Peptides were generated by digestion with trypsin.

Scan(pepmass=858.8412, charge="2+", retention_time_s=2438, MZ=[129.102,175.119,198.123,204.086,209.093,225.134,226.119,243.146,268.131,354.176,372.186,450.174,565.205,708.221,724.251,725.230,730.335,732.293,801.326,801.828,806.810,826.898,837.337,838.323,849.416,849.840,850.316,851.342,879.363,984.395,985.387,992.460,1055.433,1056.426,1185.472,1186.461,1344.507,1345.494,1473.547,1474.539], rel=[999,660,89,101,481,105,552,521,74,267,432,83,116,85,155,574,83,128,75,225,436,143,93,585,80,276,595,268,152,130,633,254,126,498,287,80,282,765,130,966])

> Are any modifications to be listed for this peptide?
Yes, report carbamidomethylation on C4, carbamidomethylation on C9, deamidation on N10 and carbamidomethylation on C11.

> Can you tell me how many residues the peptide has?
It has 13 residues.

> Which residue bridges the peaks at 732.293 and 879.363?
The separation is 147.070, consistent with phenylalanine (F) at residue mass 147.068.

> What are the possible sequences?
NKEC(cam)EAFIC(cam)N(deam)C(cam)DR
Certainty: 98%

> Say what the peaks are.
y1 at 175.119; y3 at 450.174; y4 at 565.205; y5 at 725.230; y6 at 838.323; y7 at 985.387; y8 at 1056.426; y9 at 1185.472; y10 at 1345.494; y11 at 1474.539; y12++ at 801.828; b2 at 243.146; b3 at 372.186; b6 at 732.293; b7 at 879.363; b8 at 992.460; y5-NH3 at 708.221; b2-H2O at 225.134; b2-NH3 at 226.119; b3-H2O at 354.176; parent-H2O++ at 849.840; parent-NH3++ at 850.316

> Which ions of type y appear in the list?
y1, y3, y4, y5, y6, y7, y8, y9, y10, y11 and y12.